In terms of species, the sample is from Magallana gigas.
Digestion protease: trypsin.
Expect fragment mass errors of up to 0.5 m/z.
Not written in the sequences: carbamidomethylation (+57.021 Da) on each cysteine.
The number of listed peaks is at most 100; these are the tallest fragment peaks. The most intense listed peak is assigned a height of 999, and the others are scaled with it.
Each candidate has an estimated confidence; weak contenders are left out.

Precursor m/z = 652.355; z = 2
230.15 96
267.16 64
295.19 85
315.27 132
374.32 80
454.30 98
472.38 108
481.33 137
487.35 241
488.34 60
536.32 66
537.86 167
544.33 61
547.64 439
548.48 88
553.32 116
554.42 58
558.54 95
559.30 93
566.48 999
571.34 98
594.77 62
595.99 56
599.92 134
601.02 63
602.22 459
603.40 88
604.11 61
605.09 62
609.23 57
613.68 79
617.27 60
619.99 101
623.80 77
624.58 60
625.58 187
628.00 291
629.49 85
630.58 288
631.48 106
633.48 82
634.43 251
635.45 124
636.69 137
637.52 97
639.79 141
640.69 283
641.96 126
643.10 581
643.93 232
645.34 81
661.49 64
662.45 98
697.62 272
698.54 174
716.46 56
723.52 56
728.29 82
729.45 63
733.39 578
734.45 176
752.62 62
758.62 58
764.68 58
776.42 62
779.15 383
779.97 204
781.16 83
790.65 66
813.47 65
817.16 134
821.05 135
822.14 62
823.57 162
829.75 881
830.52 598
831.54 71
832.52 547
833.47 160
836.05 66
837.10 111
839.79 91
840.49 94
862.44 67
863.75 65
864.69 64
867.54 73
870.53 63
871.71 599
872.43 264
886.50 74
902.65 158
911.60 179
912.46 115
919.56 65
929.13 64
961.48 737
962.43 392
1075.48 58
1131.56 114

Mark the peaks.
b3 230.15, a4 315.27, y3 374.32, b5-H2O 454.30, b5 or y8-H2O++ 472.38, y8++ 481.33, y4 487.35, y4 iso1 488.34, y9++ 537.86, b6-H2O 553.32, y10++ 566.48, b6 571.34, y5 or y11++ 602.22, p-H2O++ 643.10, y6-NH3 716.46, y6 733.39, y6 iso1 734.45, y7 832.52, y7 iso1 833.47, y8 961.48, y8 iso1 962.43, y10 1131.56

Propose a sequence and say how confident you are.
1) TAGIEVMDIAKR - 0.99

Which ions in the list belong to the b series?
b3 and b6.